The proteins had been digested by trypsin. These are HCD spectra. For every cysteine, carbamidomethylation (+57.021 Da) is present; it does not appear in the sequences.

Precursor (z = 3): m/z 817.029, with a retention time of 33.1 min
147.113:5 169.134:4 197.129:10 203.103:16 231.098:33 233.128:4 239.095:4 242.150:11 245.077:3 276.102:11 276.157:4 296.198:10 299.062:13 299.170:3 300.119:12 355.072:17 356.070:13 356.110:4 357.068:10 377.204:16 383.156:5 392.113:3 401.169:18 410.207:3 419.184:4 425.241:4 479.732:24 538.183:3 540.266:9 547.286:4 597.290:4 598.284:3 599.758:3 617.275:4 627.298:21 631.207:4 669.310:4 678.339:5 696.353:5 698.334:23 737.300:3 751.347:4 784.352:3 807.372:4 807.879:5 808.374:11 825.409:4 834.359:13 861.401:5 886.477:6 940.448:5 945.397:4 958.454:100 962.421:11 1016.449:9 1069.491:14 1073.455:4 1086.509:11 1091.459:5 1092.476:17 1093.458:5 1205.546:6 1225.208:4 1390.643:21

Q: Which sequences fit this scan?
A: TESTPVVEEDEM(ox)QPYASYTEK, confident, 99%

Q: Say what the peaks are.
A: 147.113 [y1] | 169.134 [internal PV-CO] | 197.129 [internal PV] | 203.103 [a2] | 231.098 [b2] | 245.077 [internal ED] | 276.102 [internal M(ox)Q] | 276.157 [y2] | 296.198 [internal PVV] | 300.119 [b3-H2O] | 377.204 [y3] | 392.113 [internal DEM(ox)] | 401.169 [b4-H2O] | 419.184 [b4] | 425.241 [internal PVVE] | 479.732 [y8²⁺] | 540.266 [y4] | 597.290 [b6-H2O] | 617.275 [y10²⁺] | 627.298 [y5] | 669.310 [internal PVVEED] | 696.353 [b7-H2O] | 698.334 [y6] | 825.409 [b8-H2O] | 861.401 [y7] | 940.448 [y8-H2O] | 958.454 [y8] | 1069.491 [y9-NH3] | 1086.509 [y9]

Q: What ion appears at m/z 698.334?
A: That peak, m/z 698.334, is y6: the last 6 residues (ASYTEK), charge 1+.

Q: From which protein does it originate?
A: Cell surface glycoprotein CD200 receptor 1 (CD200R1, Q8TD46), residues 300 to 320.

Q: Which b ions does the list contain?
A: b2 and b4.

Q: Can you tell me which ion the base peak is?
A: For m/z 958.454, the assignment is y8: the last 8 residues (PYASYTEK), charge 1+.